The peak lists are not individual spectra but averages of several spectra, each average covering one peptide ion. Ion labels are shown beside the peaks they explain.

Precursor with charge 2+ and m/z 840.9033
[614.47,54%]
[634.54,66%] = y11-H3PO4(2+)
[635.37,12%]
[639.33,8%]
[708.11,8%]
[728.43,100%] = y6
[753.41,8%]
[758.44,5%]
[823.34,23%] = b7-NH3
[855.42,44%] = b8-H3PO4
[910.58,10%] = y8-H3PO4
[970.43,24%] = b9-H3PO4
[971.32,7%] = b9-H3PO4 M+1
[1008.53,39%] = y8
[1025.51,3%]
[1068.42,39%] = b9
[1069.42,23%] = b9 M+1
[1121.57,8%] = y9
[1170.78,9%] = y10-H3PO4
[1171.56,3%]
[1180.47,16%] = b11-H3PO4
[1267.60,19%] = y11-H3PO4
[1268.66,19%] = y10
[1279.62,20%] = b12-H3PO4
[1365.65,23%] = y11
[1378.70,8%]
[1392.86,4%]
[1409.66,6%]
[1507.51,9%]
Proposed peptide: SNNPFLS[Phospho]IDPIVER
ID confidence: confident, 99%
Also possible: none close
Modifications: phosphorylation on S7
Monoisotopic mass: 1679.7920 Da
Taxon: Plasmodium falciparum

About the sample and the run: Sample: Plasmodium falciparum. Fragmentation: CID. Fragment masses are of low resolution, good to about 0.5 m/z.